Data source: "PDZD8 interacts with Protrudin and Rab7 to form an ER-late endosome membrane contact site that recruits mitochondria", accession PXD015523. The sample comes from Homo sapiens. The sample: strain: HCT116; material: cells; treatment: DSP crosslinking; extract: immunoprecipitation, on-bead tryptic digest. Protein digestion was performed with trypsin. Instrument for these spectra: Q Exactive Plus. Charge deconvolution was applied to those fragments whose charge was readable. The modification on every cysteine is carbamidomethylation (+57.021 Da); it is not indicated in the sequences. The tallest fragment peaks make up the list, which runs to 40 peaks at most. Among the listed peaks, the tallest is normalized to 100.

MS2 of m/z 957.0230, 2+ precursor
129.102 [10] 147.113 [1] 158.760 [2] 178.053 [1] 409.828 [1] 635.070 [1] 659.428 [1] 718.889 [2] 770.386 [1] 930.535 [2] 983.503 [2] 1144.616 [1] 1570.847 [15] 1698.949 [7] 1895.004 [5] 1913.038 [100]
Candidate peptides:
- VDKPSEIVDVGDKVWVK - highly likely, 90%
PTMs: none; Mass error: +0.5 ppm; Matched intensity: 91%; Bonds covered: 6 of 16; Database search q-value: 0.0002; Protein match: Zinc finger CCHC domain-containing protein 17 (ZCCHC17, Q9NP64); Protein positions: 54-70
Marked peaks: 129.102 [y1-H2O], 147.113 [y1], 659.428 [y5], 930.535 [y8], 983.503 [b9], 1144.616 [y10], 1570.847 [y14], 1698.949 [y15], 1913.038 [prec]